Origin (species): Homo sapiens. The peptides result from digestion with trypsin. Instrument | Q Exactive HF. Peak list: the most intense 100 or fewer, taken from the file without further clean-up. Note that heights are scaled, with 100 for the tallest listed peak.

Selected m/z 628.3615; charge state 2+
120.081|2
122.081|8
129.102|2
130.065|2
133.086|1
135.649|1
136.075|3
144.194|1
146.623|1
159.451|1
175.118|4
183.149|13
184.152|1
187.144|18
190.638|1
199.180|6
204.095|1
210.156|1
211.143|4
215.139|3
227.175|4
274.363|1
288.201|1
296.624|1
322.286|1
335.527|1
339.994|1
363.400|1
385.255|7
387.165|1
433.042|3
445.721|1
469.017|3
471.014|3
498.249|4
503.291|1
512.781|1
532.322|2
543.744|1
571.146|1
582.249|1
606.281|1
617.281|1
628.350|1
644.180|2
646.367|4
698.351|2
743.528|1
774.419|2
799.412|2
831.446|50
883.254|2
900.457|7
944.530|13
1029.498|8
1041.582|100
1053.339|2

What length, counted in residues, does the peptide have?
It contains 11 residues.

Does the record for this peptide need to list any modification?
No, none.

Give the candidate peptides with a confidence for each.
TLPIGQNFPIR
Match confidence: 99%

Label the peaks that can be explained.
y9 = 1041.582, y7 = 831.446, a2 = 187.144, y8 = 944.530, int. LP-CO = 183.149, y3 = 385.255, int. LP = 211.143, y5 = 646.367, y1 = 175.118, b2 = 215.139, imm(F) = 120.081, y4 = 532.322, y6 = 774.419, y9-NH3^2 = 512.781, int. LP-CO+i = 184.152, y2 = 288.201